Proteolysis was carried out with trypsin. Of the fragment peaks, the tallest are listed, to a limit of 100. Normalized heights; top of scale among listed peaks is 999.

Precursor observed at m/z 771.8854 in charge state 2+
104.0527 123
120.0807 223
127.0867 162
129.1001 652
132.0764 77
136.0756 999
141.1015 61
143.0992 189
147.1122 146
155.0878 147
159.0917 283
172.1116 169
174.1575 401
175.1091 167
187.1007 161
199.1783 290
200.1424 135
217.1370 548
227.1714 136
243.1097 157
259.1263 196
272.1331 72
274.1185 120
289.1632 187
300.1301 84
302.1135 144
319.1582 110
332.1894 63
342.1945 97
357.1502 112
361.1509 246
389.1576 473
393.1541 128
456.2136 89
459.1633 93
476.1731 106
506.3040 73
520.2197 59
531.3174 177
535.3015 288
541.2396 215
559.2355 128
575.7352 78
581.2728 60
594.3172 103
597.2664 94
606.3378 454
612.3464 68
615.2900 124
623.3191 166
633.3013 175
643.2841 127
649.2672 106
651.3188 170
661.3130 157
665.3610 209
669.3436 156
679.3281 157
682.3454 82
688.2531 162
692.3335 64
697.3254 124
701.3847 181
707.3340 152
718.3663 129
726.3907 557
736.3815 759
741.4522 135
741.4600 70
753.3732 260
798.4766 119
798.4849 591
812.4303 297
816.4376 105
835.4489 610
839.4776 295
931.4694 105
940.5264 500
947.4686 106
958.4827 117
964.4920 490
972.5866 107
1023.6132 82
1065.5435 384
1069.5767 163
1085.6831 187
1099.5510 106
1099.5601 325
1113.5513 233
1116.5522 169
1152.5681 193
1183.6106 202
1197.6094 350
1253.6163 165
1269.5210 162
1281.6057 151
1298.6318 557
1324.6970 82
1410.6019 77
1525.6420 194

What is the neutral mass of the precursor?
Take the m/z, subtract 1.00728, multiply what remains by 2, and you get 1541.756 Da.

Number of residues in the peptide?
Peptide length = 13 residues.

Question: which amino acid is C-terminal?
Arginine, written R.

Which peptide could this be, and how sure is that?
* MIDNETLGYFIAR (confidence 0.99)

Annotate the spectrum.
506.3040,y4
726.3907,y6
839.4776,y7
940.5264,y8
1069.5767,y9
1183.6106,y10
1298.6318,y11
1281.6057,y11-NH3
217.1370,a2
104.0527,M immonium
120.0807,F immonium
136.0756,Y immonium

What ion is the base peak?
The annotation at m/z 136.0756 is Y immonium, which stands for the immonium ion of tyrosine.

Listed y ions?
y4, y6, y7, y8, y9, y10 and y11.

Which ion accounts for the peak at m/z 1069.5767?
The peak at m/z 1069.5767 is the ion y9, which here means the last 9 residues (ETLGYFIAR), charge 1+.

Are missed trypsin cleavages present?
None present.